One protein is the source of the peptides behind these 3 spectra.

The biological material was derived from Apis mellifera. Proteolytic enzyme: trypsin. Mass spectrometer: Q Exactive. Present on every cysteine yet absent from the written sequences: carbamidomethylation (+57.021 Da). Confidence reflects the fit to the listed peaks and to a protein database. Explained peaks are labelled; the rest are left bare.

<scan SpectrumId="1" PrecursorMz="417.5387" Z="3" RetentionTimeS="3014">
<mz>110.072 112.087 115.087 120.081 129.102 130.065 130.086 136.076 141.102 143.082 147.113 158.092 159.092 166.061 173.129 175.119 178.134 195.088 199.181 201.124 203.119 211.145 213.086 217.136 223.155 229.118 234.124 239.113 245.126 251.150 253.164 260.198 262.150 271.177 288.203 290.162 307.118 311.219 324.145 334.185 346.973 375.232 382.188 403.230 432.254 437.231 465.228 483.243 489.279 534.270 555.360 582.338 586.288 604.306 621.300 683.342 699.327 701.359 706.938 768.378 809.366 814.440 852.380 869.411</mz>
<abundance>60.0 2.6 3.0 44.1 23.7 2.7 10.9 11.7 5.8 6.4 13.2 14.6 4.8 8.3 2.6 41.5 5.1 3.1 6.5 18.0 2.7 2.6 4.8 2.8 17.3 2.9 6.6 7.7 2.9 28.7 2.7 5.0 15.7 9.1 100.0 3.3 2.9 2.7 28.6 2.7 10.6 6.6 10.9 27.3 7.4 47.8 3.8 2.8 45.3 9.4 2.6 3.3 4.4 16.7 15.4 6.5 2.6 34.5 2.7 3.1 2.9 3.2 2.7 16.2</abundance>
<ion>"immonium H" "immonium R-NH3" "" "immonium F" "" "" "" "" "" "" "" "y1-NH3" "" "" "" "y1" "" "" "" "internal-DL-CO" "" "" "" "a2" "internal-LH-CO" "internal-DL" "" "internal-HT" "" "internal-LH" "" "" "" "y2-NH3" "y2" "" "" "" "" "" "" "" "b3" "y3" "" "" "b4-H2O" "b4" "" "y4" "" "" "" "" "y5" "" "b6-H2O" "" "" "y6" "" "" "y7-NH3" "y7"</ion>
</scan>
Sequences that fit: {"MLHTFSMDLR": "confident"}

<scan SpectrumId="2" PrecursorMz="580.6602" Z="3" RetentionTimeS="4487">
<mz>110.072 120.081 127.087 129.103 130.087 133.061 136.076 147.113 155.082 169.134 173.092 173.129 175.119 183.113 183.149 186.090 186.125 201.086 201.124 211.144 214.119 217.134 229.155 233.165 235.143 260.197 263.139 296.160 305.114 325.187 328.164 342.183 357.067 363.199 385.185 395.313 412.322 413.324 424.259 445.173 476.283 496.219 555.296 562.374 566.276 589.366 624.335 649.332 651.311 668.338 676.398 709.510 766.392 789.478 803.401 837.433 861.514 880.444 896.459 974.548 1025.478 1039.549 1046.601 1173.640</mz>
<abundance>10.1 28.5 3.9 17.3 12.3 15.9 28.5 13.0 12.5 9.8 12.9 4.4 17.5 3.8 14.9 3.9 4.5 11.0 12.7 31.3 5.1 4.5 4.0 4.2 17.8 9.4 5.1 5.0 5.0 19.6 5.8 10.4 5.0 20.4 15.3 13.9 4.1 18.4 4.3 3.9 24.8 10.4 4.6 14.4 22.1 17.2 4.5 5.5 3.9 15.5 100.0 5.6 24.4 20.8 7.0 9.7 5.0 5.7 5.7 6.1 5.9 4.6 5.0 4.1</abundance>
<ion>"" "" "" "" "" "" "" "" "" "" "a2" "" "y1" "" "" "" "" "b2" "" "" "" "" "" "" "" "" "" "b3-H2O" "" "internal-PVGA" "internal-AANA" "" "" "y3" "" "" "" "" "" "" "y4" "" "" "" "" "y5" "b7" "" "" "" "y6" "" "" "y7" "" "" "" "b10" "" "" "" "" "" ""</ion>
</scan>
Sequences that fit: {"EALGPVGAANAISLISTR": "confident"}

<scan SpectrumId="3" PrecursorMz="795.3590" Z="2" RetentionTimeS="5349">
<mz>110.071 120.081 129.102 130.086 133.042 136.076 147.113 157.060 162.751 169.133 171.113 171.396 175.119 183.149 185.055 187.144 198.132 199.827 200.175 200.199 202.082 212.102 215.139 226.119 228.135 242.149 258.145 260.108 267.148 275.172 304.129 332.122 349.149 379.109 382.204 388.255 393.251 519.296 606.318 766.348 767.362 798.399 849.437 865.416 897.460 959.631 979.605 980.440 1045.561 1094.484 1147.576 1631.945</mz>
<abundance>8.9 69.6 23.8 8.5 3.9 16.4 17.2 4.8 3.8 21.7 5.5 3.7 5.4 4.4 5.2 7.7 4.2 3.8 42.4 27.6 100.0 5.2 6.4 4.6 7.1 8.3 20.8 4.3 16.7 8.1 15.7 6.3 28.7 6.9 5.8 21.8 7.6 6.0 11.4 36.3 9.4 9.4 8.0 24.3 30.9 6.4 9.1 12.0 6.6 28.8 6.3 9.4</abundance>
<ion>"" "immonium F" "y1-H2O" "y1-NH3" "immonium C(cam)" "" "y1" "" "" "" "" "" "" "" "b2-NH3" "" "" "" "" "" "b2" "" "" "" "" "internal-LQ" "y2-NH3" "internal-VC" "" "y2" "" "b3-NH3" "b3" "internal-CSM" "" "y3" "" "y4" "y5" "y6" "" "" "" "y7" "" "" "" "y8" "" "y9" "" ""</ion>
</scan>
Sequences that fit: {"SNFFNDVCSMLQK": "confident"}

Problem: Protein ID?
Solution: Delta-1-pyrroline-5-carboxylate synthase (LOC412948, A0A7M7MWC8).

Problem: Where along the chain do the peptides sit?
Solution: MLHTFSMDLR (278-287), EALGPVGAANAISLISTR (514-531), SNFFNDVCSMLQK (619-631).

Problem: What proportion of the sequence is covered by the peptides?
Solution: Covered residues: 41/784 (5%).